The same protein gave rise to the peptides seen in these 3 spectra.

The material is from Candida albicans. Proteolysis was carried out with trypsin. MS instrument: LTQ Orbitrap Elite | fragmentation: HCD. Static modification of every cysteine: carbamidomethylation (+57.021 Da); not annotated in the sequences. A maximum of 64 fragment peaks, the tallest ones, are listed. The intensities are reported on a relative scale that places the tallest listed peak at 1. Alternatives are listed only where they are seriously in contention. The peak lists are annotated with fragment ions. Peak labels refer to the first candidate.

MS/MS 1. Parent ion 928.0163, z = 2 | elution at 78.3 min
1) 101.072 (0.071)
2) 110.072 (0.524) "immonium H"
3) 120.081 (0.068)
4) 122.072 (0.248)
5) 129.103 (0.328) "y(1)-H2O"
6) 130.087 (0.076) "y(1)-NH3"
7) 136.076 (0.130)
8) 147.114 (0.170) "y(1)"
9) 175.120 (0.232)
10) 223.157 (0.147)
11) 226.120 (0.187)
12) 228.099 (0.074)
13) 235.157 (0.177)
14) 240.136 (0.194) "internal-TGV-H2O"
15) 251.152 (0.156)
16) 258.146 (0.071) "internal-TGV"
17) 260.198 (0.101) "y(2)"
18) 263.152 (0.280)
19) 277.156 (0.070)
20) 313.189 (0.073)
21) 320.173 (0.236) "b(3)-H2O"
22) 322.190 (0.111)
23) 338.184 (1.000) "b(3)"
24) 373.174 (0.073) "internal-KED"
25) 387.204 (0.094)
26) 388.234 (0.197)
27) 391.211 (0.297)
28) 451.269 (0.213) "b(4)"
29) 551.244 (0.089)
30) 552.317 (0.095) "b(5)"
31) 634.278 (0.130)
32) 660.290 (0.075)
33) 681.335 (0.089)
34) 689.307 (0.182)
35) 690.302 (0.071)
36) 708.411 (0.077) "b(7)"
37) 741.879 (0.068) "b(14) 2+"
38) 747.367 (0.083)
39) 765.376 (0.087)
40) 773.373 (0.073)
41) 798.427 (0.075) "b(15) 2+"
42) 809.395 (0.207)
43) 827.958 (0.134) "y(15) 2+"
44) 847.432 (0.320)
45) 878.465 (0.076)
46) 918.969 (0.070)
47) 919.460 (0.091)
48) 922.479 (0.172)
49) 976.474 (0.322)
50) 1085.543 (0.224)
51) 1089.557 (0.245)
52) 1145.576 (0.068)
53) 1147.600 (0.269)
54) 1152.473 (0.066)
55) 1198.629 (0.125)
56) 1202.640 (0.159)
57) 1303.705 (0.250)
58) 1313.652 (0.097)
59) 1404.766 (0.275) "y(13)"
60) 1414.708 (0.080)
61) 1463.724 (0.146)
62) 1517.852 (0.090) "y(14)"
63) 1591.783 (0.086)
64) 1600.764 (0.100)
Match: SIHITGVSSKEDLDLIK
Match confidence: secure, 99%

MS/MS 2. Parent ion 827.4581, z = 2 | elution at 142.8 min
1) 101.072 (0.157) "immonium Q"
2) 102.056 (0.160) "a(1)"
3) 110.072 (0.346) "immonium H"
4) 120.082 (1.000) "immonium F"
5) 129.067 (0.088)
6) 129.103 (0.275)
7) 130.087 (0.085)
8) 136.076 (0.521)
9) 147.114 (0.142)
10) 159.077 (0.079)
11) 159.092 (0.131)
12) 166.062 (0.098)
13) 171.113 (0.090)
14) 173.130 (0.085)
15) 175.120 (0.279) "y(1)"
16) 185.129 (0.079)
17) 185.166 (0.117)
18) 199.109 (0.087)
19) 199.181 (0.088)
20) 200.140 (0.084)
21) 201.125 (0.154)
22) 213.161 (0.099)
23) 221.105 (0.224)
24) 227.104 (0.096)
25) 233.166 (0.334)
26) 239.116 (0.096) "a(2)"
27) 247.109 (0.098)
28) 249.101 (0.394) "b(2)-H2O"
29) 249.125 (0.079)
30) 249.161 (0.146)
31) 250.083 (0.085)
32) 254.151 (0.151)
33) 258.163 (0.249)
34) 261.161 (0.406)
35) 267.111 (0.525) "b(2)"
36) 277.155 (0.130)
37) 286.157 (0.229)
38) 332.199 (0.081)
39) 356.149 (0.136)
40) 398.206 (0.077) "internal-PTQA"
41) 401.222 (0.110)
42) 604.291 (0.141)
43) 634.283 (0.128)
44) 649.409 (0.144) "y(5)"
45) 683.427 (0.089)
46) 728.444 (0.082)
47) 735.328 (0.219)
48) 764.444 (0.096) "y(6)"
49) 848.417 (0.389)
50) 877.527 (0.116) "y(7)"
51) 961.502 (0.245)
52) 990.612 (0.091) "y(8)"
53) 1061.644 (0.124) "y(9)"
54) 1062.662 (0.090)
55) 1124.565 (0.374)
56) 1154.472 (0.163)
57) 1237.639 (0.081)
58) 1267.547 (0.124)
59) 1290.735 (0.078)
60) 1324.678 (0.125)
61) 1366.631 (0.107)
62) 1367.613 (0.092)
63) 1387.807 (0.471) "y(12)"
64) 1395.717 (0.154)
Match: EHPTQALLDLFTIR
Match confidence: secure, 99%
Probable co-eluting peptide: FLASLYILTSEEGGR, 2+, precursor 828.44. Ions: 261.16 b(2) | 332.20 b(3) | 634.28 y(6) | 735.33 y(7) | 848.42 y(8) | 961.50 y(9) | 1124.57 y(10) | 1324.68 y(12) | 1395.72 y(13)

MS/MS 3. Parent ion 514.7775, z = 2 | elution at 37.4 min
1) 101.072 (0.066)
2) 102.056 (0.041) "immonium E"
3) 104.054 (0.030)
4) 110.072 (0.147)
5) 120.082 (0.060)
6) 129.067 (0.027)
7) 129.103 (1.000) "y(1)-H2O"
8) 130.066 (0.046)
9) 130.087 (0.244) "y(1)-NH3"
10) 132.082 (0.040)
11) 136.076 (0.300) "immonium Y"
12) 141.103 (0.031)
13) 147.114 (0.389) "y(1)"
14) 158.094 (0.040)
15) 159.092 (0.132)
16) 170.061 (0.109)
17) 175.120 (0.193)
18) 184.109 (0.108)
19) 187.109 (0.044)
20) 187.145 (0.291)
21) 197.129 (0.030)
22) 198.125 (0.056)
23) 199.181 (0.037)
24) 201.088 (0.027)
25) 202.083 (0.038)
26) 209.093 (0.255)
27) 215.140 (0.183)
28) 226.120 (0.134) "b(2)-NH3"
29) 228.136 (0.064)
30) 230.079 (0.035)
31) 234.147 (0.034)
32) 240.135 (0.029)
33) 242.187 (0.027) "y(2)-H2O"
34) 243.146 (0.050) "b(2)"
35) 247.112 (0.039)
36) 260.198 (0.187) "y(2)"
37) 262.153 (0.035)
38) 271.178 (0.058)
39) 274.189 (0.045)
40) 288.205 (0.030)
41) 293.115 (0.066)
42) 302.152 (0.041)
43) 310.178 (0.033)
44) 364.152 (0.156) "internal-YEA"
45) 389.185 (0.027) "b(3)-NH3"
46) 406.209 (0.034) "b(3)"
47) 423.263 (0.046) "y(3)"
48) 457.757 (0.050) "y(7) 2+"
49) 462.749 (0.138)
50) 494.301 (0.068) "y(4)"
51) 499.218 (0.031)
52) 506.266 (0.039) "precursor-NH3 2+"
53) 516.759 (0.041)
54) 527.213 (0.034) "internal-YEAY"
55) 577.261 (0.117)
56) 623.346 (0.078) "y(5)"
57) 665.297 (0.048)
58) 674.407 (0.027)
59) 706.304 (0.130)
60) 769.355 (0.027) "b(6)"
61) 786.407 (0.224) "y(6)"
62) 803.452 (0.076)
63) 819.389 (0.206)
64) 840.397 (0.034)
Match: NKYEAYLK
Match confidence: secure, 99%

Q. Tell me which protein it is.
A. Pyrimidine-specific carbamoyl phosphate synthase-aspartate carbamoyl transferase (URA2, A0A1D8PTD1).